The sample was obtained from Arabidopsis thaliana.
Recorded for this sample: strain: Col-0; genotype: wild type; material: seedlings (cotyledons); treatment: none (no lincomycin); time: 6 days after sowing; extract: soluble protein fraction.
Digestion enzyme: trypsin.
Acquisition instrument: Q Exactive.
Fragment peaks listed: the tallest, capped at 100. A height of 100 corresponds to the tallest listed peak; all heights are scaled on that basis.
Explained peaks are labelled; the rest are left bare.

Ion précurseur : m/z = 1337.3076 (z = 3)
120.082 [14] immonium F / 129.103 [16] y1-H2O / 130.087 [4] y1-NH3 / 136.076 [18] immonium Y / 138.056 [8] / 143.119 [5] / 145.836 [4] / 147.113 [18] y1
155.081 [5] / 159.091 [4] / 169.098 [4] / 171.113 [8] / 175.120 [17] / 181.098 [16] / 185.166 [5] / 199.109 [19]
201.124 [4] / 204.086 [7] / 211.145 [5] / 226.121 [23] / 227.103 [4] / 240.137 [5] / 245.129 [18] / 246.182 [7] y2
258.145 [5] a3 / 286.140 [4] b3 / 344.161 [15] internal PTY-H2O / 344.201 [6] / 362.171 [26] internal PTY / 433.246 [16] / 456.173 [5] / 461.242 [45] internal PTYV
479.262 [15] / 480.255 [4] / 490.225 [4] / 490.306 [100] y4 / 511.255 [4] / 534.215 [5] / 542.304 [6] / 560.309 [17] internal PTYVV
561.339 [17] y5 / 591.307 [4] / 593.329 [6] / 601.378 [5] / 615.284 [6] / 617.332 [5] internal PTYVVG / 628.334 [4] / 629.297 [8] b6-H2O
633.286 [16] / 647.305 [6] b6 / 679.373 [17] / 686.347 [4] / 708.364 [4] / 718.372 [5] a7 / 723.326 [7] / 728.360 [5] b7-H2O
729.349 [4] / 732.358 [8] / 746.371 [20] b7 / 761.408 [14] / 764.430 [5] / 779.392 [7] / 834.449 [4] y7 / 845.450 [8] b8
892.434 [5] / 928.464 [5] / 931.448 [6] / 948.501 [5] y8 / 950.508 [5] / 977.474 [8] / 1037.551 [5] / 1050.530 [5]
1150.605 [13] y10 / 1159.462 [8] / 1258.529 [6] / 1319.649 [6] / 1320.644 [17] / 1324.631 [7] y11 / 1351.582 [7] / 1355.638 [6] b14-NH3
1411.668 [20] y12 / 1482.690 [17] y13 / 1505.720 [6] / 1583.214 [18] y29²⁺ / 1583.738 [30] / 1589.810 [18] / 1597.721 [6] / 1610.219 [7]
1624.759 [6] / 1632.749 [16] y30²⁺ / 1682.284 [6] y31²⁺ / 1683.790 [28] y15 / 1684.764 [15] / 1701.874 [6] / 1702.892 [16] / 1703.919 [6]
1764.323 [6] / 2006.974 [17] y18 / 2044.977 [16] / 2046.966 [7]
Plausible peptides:
#1 GDIPTYVVGVNADAYSHDEPIISNASC(+71.04)TTNC(+57.02)LAPFVK [40%]
#2 something unlisted [60%]